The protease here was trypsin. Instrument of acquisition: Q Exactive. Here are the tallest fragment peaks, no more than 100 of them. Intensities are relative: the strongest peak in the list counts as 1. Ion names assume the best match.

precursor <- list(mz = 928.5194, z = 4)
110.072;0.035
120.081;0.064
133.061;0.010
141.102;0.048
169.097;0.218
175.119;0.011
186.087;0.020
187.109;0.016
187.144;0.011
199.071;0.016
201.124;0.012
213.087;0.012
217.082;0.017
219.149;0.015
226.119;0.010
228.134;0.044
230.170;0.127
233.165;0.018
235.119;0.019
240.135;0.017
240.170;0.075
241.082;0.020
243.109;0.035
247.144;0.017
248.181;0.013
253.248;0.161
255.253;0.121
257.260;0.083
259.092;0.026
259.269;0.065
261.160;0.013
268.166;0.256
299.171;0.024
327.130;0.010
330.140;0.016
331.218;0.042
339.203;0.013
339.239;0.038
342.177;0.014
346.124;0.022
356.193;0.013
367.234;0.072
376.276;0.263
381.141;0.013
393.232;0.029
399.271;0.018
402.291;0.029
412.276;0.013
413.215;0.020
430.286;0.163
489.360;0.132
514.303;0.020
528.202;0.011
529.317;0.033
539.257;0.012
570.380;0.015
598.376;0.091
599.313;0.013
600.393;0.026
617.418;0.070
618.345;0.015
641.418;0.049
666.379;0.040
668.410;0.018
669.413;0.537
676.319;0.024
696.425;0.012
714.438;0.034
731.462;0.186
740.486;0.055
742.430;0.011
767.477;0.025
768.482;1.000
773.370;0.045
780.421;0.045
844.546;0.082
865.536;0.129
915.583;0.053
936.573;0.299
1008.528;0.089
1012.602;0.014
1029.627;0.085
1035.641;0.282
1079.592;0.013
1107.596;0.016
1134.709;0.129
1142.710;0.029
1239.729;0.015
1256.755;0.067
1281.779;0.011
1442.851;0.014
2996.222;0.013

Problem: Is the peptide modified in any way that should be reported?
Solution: Yes. Reportable: a TMT 6/10/11-plex tag on the N-terminus and a TMT 6/10/11-plex tag on K32.

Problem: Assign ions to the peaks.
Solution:
y1 376.276
y2 489.360
y3 617.418
y4 731.462
y5 844.546
y6 915.583
y7 1029.627
y8 1142.710
y9 1256.755
y11 1442.851
b1 331.218
b2 430.286
b4 598.376
b5 669.413
b6 768.482
b7 865.536
b8 936.573
b9 1035.641
b10 1134.709
b11 1281.779
y3-17 600.393
y4-17 714.438
y7-17 1012.602
y9-17 1239.729
b2-18 412.276
a2 402.291
a4 570.380
a5 641.418
a6 740.486
int PA-28 141.102
int PA 169.097
int GQ 186.087
int SV 187.109
int SE-18 199.071
int LS 201.124
int SE 217.082
int VF-28 219.149
int NL 228.134
int FL-28 233.165
int PAA 240.135
int EE-18 241.082
int NQ 243.109
int VF 247.144
int EE 259.092
int FL 261.160
int VPA 268.166
int LNA 299.171
int SGGQ 330.140
int VPAA 339.203
int NLN 342.177
int SEE 346.124
int INQ 356.193
int VPAV 367.234
int NLNA 413.215
int PAVVF 514.303
immonium F 120.081
tag ion 230.170

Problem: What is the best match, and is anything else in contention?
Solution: (+229.16)-TVPAAVPAVVFLSGGQSEEEASVNLNAINQIK(+229.16) (confidence 99%)

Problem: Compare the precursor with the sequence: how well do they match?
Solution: With a calculated m/z of 928.5147, the error comes to +5.1 ppm.

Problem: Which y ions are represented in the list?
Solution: y1, y2, y3, y4, y5, y6, y7, y8, y9 and y11.